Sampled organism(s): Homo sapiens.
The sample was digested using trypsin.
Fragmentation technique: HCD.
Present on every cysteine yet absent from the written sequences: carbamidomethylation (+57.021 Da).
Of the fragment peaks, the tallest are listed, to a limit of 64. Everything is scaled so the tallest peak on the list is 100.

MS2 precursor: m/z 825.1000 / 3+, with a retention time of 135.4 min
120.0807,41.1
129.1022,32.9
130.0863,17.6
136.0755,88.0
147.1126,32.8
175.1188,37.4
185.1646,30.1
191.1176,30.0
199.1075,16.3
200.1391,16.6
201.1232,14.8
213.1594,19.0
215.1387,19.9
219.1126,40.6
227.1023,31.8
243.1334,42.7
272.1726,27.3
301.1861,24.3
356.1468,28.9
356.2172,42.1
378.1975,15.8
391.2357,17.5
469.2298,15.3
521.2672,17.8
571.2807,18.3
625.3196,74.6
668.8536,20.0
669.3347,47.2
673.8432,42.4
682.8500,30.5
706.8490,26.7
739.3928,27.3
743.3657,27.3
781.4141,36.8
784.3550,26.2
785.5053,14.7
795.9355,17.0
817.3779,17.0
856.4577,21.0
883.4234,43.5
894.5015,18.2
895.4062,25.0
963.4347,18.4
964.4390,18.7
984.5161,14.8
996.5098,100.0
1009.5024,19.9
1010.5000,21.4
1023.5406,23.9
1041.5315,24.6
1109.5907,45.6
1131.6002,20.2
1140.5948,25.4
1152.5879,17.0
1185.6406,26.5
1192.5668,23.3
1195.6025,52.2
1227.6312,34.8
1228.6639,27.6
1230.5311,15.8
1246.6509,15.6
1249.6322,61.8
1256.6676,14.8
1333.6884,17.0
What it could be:
  RLEGDTALQGVSHIIVDEVHER - 90%
Elemental formula: C105H173N33O36; Calculated monoisotopic mass: 2472.2721 Da; Bond coverage: 14 of 21; Taxon: Homo sapiens; Measured neutral mass: 2472.278 Da; Residues whose order the peaks leave open: R1-G4, T6-A7, E18-E21
Fragment annotation: 175.1188 y1 | 191.1176 b3-H2O++ | 521.2672 b10++ | 571.2807 b5 | 669.3347 y5 | 673.8432 b13-H2O++ | 682.8500 b13++ | 739.3928 b14++ | 743.3657 b7 | 784.3550 y6 | 795.9355 b15++ | 856.4577 b8 | 883.4234 y7 | 984.5161 b9 | 996.5098 y8 | 1009.5024 y18++ | 1041.5315 b10 | 1109.5907 y9 | 1140.5948 b11 | 1227.6312 b12 | 1228.6639 y10-H2O | 1246.6509 y10 | 1333.6884 y11